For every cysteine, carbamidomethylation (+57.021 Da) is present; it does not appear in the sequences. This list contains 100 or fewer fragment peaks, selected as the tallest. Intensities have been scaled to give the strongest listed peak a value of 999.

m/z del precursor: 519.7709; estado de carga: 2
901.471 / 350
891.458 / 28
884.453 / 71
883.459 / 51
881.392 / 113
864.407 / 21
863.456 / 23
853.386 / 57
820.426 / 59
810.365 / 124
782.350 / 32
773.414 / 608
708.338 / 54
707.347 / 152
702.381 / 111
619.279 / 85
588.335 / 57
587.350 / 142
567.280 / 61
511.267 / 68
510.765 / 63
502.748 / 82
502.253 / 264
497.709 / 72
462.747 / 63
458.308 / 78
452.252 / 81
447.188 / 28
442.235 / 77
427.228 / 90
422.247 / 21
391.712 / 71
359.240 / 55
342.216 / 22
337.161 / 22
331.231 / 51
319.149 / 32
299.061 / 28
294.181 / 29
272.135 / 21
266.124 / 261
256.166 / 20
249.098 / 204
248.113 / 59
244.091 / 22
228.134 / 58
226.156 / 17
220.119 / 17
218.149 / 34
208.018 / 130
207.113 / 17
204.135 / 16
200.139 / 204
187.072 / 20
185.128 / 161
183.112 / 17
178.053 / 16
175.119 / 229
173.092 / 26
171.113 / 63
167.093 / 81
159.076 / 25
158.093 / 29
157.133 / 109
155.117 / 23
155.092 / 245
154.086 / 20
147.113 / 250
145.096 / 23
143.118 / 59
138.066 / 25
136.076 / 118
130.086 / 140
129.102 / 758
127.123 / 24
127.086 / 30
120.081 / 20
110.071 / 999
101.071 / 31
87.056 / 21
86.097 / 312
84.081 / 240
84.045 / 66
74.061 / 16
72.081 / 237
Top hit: HQADEVALR (secure, 99%)
Modifications: none | Theoretical neutral mass: 1037.5254 Da | Precursor error: +1.8 ppm | Share of listed intensity explained: 52% | Bonds covered: 7 of 8 | Source protein: Oxidoreductase domain-containing protein (RAM_46095, A0A9R0UE69) | Residues: 271-279 | Species: Amycolatopsis mediterranei | Precursor neutral mass: 1037.527 Da
Annotation: 175.119 [y1], 359.240 [y3], 458.308 [y4], 587.350 [y5], 294.181 [y5++], 702.381 [y6], 773.414 [y7], 901.471 [y8], 266.124 [b2], 337.161 [b3], 158.093 [y1-NH3], 342.216 [y3-NH3], 883.459 [y8-H2O], 884.453 [y8-NH3], 442.235 [y8-H2O++], 248.113 [b2-H2O], 249.098 [b2-NH3], 319.149 [b3-H2O], 510.765 [prec-H2O++], 143.118 [internal VA-CO], 157.133 [internal AL-CO], 159.076 [internal AD-CO], 171.113 [internal VA], 185.128 [internal AL], 187.072 [internal AD], 72.081 [V immonium], 84.045 [E-H2O immonium], 86.097 [L/I immonium], 101.071 [Q immonium], 110.071 [H immonium], 511.267 [prec-H2O++ isotope]

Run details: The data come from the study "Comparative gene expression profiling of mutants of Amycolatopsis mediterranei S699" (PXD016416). Sample organism: Amycolatopsis mediterranei S699. Sample details: material: cells. enzyme=trypsin. Acquired on Q Exactive.